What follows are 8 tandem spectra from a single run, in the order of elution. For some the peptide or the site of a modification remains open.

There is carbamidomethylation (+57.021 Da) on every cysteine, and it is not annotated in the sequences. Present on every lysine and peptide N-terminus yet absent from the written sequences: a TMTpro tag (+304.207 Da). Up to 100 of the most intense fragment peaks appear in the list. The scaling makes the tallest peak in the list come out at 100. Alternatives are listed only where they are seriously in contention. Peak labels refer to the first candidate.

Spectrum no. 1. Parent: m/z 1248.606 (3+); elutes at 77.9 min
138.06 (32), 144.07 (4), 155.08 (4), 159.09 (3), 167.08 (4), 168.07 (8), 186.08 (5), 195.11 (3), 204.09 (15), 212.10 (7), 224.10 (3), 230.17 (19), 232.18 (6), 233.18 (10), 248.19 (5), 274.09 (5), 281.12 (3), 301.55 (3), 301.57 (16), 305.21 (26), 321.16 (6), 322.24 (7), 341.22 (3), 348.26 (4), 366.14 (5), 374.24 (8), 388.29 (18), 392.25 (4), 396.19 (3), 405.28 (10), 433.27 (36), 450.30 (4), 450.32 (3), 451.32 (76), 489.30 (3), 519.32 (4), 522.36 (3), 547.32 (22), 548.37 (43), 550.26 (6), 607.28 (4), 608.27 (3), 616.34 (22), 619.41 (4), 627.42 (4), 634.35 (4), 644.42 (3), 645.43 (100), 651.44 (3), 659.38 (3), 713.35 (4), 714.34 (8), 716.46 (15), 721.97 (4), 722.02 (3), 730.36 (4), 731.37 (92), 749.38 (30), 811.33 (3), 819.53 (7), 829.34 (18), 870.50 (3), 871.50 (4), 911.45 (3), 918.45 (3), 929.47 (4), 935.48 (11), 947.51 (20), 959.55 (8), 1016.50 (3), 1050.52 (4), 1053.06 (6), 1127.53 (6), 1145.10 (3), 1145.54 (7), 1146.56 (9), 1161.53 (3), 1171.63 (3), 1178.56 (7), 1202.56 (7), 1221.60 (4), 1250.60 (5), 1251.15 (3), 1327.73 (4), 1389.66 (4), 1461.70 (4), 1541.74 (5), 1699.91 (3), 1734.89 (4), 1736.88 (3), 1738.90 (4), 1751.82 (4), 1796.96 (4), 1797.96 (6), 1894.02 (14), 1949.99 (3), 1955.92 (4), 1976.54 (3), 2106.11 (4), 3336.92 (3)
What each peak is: 645.43 y3, 731.37 b4-H3PO4, 451.32 y1, 548.37 y2, 433.27 b1, 305.21 intact tag, 547.32 b2, 616.34 b3-H3PO4, 947.51 y14^2, 829.34 b4, 716.46 y4, 1894.02 y14, 405.28 a1, 959.55 y6, 1202.56 b9-H3PO4, 212.10 int PN, 1145.54 b8-H3PO4, 550.26 int PGPSPN, 1053.06 y16^2, 1797.96 y13 M+1, 519.32 a2, 929.47 b6-H3PO4, 155.08 int GP, 1327.73 y9, 1751.82 b15-H3PO4, 1796.96 y13, 627.42 y3-H2O, 1171.63 y8, 195.11 int PP, 396.19 int PSPN, 1699.91 y12, 811.33 b4-H2O, 1145.10 y18^2, 1016.50 b7-H3PO4, 159.09 imm. W
Putative peptide: QNS[Phospho]DPTSEGPGPSPNPPSWVRPDNEAPPK as its M+1 isotope, probability 70%; alternatively QNSDPT[Phospho]SEGPGPSPNPPSWVRPDNEAPPK as its M+1 isotope, probability 15%; alternatively QNSDPTS[Phospho]EGPGPSPNPPSWVRPDNEAPPK as its M+1 isotope, probability 10%
Protein match: Misshapen-like kinase 1 (Mink1, Q9JM52) | Position in protein: 642-670 | Protein's organism: Mus musculus | Measured neutral mass: 3742.796 Da (M+1 peak)

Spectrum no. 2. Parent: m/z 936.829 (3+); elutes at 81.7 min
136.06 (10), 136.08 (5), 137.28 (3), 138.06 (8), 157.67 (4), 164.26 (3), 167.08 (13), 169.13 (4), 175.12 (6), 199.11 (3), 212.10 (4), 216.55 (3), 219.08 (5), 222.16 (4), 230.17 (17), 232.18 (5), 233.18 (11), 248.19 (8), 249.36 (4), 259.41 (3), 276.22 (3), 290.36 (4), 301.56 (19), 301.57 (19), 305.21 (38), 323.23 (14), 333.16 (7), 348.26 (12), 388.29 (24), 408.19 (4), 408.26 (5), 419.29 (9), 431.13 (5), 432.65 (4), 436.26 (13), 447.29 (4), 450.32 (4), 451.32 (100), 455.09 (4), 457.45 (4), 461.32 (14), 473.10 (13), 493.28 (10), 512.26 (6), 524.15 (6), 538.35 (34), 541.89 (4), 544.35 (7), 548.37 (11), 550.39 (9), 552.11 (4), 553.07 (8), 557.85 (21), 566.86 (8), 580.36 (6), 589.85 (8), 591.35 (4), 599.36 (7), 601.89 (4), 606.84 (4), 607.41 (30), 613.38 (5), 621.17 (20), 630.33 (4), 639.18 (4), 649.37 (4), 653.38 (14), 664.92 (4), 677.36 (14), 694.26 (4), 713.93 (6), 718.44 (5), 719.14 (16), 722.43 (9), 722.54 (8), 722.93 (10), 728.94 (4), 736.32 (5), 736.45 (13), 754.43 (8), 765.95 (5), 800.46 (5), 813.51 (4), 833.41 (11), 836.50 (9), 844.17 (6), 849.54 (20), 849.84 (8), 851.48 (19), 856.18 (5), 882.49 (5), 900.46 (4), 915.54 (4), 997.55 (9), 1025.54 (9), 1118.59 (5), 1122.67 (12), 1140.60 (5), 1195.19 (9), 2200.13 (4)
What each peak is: 451.32 y1, 305.21 intact tag, 607.41 y3, 849.54 y5, 461.32 b1, 736.45 y4, 1122.67 y8, 550.39 y2, 544.35 b2-CH4SO, 580.36 a2, 718.44 y4-H2O, 2200.13 y14
Putative peptide: RM[Oxidation]S[Phospho]KS[Phospho]PVDSSVLEGVK as its M+1 isotope, probability 40%; alternatively RM[Oxidation]SKS[Phospho]PVDS[Phospho]SVLEGVK as its M+1 isotope, probability 20%; alternatively RM[Oxidation]SKS[Phospho]PVDSS[Phospho]VLEGVK as its M+1 isotope, probability 15%; alternatively RM[Oxidation]S[Phospho]KSPVDS[Phospho]SVLEGVK as its M+1 isotope, probability 10%
Protein match: PEX5-related protein (Pex5l, Q8C437) | Position in protein: 384-399 | Protein's organism: Mus musculus | Measured neutral mass: 2807.465 Da (M+1 peak)

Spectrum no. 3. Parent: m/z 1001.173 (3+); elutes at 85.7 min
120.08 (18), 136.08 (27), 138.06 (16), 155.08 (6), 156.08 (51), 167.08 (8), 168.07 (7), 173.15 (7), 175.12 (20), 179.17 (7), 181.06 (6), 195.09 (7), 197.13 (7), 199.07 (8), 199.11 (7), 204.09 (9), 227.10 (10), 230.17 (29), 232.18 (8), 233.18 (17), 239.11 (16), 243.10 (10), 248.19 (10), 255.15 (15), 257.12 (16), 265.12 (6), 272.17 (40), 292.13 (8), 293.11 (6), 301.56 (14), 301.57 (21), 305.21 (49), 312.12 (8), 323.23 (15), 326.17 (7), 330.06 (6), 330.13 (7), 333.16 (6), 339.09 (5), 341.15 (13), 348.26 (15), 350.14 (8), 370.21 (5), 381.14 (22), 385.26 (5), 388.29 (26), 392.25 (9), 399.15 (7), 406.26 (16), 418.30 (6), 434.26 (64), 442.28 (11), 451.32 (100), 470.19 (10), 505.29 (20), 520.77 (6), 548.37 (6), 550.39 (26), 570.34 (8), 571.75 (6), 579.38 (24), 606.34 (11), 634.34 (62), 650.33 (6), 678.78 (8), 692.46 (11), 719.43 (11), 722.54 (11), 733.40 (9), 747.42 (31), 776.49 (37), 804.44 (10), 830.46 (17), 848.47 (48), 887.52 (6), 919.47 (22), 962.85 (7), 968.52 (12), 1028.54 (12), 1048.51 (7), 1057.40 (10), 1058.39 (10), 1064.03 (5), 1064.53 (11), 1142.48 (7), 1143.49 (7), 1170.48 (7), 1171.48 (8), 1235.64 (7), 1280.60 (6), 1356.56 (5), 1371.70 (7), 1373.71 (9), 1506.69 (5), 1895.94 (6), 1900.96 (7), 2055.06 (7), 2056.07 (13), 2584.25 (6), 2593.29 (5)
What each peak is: 451.32 y1, 434.26 b1, 634.34 b3, 305.21 intact tag, 848.47 b5, 776.49 y4, 747.42 b4, 550.39 y2, 505.29 b2, 830.46 b5-H2O, 406.26 a1, 968.52 precursor-H3PO4^3, 1028.54 y16-H3PO4^2, 606.34 a3, 719.43 a4, 1064.53 b17-H3PO4^2, 1373.71 b10, 326.17 int PEV, 1235.64 y20-H3PO4^2, 887.52 y5-H2O
Putative peptide: EAELTPEN[Deamidated]IAAAREES[Phospho]EPEVK, probability 45%; alternatively EAELTPENIAAAREES[Phospho]EPEVK as its M+1 isotope, probability 40%
Protein match: Microtubule-associated protein 1A (Map1a, Q9QYR6) | Position in protein: 629-649 | Protein's organism: Mus musculus | Measured neutral mass: 3000.497 Da

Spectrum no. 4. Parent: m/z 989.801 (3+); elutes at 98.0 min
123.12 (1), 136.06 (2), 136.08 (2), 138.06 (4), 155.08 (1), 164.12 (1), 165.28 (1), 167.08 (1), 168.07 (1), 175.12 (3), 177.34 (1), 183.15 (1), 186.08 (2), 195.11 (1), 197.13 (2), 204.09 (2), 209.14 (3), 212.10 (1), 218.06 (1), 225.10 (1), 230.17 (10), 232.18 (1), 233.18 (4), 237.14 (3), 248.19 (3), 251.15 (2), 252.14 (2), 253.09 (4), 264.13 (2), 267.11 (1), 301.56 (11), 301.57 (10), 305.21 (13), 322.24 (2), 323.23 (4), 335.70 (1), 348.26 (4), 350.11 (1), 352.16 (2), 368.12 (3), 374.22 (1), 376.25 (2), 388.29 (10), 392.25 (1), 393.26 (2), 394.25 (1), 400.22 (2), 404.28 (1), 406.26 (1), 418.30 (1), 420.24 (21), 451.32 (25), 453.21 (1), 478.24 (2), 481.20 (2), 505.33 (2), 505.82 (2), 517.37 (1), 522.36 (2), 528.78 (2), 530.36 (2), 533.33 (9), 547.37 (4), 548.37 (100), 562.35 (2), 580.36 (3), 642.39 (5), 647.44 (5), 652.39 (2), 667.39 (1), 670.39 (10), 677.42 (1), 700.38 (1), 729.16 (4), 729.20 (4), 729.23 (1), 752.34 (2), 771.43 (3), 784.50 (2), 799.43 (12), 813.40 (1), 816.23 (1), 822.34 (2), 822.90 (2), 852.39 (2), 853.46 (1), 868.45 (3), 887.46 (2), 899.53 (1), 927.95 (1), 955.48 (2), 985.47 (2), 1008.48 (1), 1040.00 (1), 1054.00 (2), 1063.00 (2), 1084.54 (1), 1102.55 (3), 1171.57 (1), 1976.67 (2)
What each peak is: 548.37 y2, 451.32 y1, 420.24 b1, 305.21 intact tag, 799.43 b4, 670.39 b3, 533.33 b2, 647.44 y3, 642.39 a3, 253.09 int DH, 209.14 int HV-CO, 771.43 a4, 368.12 int S[Phospho]LS, 237.14 int HV, 1102.55 b7-H3PO4, 868.45 b5-H2O, 478.24 b6-H3PO4^2, 505.33 a2, 400.22 b4^2, 481.20 int IDDH, 955.48 b6-H3PO4, 352.16 int DHV, 530.36 y2-H2O, 251.15 int LH, 197.13 int VP, 784.50 y4, 350.11 int S[Phospho]LS-H2O, 899.53 y5, 267.11 int HE, 225.10 int DH-CO, 335.70 b3^2, 700.38 y10^2, 392.25 a1
Putative peptide: DLHESS[Phospho]FS[Phospho]LSGSQIDDHVPK as its M+1 isotope, probability 20%; alternatively DLHES[Phospho]SFS[Phospho]LSGSQIDDHVPK as its M+1 isotope, probability 20%; alternatively DLHESS[Phospho]FSLS[Phospho]GSQIDDHVPK as its M+1 isotope, probability 20%; alternatively DLHES[Phospho]SFSLS[Phospho]GSQIDDHVPK as its M+1 isotope, probability 20%
Measured neutral mass: 2966.381 Da (M+1 peak)

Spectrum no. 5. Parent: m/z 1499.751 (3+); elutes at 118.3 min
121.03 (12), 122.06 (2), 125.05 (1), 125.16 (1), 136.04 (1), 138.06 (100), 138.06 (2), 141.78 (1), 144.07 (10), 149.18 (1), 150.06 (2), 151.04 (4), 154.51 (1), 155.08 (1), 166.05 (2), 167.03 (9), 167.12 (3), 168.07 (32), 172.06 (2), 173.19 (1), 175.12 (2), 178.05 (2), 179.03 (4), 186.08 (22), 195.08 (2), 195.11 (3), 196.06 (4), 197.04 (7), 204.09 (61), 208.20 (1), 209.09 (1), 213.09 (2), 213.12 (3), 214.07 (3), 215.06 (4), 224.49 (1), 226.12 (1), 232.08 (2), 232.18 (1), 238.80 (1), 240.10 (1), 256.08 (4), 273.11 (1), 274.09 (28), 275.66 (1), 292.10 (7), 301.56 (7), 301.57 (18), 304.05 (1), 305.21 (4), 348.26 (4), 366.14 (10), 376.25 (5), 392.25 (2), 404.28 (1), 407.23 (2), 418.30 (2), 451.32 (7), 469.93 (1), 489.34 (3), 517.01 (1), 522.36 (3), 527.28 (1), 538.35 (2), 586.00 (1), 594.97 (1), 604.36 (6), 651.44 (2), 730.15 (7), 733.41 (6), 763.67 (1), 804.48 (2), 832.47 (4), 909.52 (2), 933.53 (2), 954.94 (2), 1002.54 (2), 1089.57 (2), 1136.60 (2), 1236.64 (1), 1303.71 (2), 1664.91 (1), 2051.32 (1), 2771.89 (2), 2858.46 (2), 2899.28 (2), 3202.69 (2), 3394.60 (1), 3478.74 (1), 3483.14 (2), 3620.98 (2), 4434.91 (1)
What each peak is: 451.32 y1, 604.36 b3, 733.41 b4, 376.25 b1, 832.47 b5, 348.26 a1, 305.21 intact tag, 489.34 b2, 1002.54 b7-H2O, 1089.57 b8-H2O, 933.53 b6, 651.44 y3, 538.35 y2, 804.48 a5, 909.52 y5, 1303.71 y9-H2O
Putative peptide: ALDEVTSSQPPPPPPPPPPTQEAQETT[Phospho]PSLDEELSK as its M+2 isotope, probability 35%; alternatively ALDEVTSSQPPPPPPPPPPTQEAQETTPS[Phospho]LDEELSK as its M+2 isotope, probability 25%; alternatively ALDEVTSSQPPPPPPPPPPTQEAQET[Phospho]TPSLDEELSK as its M+2 isotope, probability 10%; alternatively ALDEVTS[Phospho]SQPPPPPPPPPPTQEAQETTPSLDEELSK as its M+2 isotope, probability 10%
Measured neutral mass: 4496.231 Da (M+2 peak)

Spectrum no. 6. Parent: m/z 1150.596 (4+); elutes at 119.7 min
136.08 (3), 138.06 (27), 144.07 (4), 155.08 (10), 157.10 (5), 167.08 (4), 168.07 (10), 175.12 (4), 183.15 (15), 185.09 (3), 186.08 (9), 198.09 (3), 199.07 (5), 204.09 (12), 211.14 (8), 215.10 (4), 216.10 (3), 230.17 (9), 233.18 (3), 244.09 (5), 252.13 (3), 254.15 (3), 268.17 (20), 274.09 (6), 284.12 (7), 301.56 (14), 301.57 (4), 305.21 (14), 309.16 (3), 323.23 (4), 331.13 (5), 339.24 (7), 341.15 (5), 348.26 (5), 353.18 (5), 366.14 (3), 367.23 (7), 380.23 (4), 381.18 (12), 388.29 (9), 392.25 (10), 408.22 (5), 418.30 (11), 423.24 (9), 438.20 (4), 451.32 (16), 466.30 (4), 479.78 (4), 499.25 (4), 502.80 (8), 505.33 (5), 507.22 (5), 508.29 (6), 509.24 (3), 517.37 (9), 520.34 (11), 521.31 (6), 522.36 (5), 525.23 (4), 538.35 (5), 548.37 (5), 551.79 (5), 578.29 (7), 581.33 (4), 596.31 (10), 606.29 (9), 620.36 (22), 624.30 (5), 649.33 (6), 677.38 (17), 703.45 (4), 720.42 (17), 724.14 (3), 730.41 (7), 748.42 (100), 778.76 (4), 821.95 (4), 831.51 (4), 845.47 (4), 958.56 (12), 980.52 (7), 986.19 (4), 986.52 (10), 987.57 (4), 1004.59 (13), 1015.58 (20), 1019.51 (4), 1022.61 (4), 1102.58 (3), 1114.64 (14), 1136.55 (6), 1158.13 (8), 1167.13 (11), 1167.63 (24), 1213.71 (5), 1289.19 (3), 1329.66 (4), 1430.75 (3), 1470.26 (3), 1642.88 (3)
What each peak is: 748.42 b5, 1167.63 y19-H3PO4^2 M+1, 620.36 b3, 1015.58 b8, 268.17 int PIG, 720.42 a5, 677.38 b4, 451.32 y1, 1114.64 b9, 305.21 intact tag, 1004.59 y6-H3PO4, 958.56 b7, 381.18 int PPGE, 1167.13 y19-H3PO4^2, 520.34 y2-H3PO4, 392.25 b1, 502.80 y6-H3PO4^2, 730.41 b5-H2O, 367.23 int PIGV, 284.12 int PGE, 521.31 int PGPGVI, 551.79 y6^2, 1213.71 b10, 505.33 b2, 341.15 int DGAP, 408.22 int PGPGV, 331.13 int DQS, 244.09 int DGA, 525.23 int PPGEGS, 581.33 int PIGVVD, 466.30 int PIGVV, 845.47 b6, 438.20 int PPGEG, 252.13 int PPG, 1102.58 y6, 309.16 int PGPG, 136.08 imm. Y, 254.15 int VPG
Putative peptide: SLDGAPIGVVDQSPPGEGSVPGPGVISYTTIQDGRRDS[Phospho]K as its M+2 isotope, probability 85%
Chemical formula: C183[13C]14H321N50[15N]4O69P | Protein match: Band 4.1-like protein 2 (Epb41l2, O70318) | Position in protein: 543-581 | Protein's organism: Mus musculus | Measured neutral mass: 4598.355 Da (M+2 peak) | Order taken from the database: D11-D33, G34-S38

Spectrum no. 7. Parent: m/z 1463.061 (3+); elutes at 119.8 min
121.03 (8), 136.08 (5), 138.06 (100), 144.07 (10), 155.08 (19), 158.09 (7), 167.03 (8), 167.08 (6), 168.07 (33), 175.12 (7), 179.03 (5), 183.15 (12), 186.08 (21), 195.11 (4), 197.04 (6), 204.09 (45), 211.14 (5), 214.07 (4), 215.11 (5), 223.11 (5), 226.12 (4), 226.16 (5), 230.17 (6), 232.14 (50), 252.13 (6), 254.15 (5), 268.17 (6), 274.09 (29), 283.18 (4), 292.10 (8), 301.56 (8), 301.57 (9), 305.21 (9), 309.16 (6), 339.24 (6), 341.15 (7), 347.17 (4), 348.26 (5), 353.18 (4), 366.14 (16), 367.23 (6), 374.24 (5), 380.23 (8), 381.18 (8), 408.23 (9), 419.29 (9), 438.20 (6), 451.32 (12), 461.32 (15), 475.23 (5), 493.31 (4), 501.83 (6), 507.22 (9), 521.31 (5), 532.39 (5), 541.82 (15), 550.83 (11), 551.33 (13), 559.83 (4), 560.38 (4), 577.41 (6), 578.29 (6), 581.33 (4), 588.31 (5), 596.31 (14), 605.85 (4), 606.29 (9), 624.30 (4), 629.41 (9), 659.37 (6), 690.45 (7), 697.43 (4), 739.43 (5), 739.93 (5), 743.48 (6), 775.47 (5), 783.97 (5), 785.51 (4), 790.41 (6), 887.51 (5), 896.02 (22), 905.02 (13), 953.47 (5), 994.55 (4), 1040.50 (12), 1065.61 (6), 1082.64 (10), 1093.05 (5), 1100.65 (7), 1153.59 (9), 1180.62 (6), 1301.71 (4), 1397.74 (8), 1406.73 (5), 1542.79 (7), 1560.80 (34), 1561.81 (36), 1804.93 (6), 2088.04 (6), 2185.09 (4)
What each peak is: 232.14 y2, 1561.81 y15 M+1, 1560.80 y15, 461.32 b1, 905.02 b15-H3PO4^2, 551.33 b7-H3PO4^2 M+1, 1040.50 y9, 550.83 b7-H3PO4^2, 305.21 intact tag, 629.41 b3-H3PO4, 1153.59 y10, 408.23 int PGPGV, 381.18 int PPGE, 1100.65 b7-H3PO4, 158.09 y1-NH3, 175.12 y1, 341.15 int DGAP, 1542.79 y15-H2O, 790.41 y7, 268.17 int PIG, 252.13 int PPG, 367.23 int PIGV, 1180.62 b7-H2O, 438.20 int PPGEG, 309.16 int PGPG, 532.39 a2, 215.11 y2-NH3, 953.47 y8, 136.08 imm. Y, 254.15 int VPG, 475.23 y4, 1406.73 y13, 588.31 y5, 521.31 int PGPGVI, 347.17 y3, 226.12 int GAP, 581.33 int PIGVVD, 785.51 b4-H3PO4, 493.31 b6-H3PO4^2, 560.38 b2
Putative peptide: RVS[Phospho]RSLDGAPIGVVDQSPPGEGS[Phospho]VPGPGVISYTTIQDGR as its M+2 isotope, probability 40%; alternatively RVS[Phospho]RSLDGAPIGVVDQS[Phospho]PPGEGSVPGPGVISYTTIQDGR as its M+2 isotope, probability 40%; alternatively RVSRS[Phospho]LDGAPIGVVDQSPPGEGS[Phospho]VPGPGVISYTTIQDGR as its M+2 isotope, probability 5%; alternatively RVSRS[Phospho]LDGAPIGVVDQS[Phospho]PPGEGSVPGPGVISYTTIQDGR as its M+2 isotope, probability 5%
Protein match: Band 4.1-like protein 2 (Epb41l2, O70318) | Position in protein: 539-577 | Protein's organism: Mus musculus | Measured neutral mass: 4386.161 Da (M+2 peak)

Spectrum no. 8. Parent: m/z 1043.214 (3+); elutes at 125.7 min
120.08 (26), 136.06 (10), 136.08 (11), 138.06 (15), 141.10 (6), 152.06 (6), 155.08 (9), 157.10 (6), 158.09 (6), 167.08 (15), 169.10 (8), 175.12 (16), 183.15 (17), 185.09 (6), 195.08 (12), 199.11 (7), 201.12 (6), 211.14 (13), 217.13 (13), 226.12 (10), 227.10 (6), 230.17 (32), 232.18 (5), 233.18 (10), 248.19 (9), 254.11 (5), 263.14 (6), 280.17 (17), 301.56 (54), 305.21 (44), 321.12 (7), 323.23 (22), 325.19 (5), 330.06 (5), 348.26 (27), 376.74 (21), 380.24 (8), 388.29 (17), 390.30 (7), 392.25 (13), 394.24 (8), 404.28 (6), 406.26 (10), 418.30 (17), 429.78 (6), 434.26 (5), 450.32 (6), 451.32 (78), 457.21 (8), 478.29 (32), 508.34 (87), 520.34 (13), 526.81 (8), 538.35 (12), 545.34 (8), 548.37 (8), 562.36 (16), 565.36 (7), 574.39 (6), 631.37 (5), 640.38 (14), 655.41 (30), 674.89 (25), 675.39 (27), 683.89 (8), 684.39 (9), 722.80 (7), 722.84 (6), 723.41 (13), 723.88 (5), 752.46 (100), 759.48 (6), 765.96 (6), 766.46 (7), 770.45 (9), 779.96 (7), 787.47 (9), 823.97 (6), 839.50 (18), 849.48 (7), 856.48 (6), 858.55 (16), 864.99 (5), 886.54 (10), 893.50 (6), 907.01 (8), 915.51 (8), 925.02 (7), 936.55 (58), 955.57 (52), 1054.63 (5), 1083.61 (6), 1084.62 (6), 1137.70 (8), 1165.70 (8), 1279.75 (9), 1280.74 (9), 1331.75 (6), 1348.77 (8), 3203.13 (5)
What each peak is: 305.21 intact tag, 418.30 b1, 175.12 y1, 136.08 imm. Y, 770.45 b4, 390.30 a1, 849.48 b5-H2O, 158.09 y1-NH3, 434.26 b5^2
Putative peptide: LNTHPAYLQIPEEPRGSEGTLNETR as its M+1 isotope, probability 25%; alternatively QNAISQPASGSTFSHHSM[Oxidation]VSMLGK as its M+1 isotope, probability 15%; alternatively Q[Deamidated]NAISQPASGSTFSHHSM[Oxidation]VSMLGK, probability 5%
Measured neutral mass: 3126.620 Da (M+1 peak)

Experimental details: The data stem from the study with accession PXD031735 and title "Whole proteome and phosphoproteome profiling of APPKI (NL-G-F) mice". The biological source of the sample is Mus musculus. Sample conditions: material: brain. The proteins had been digested by trypsin. Which instrument and fragmentation? Q Exactive HF and HCD.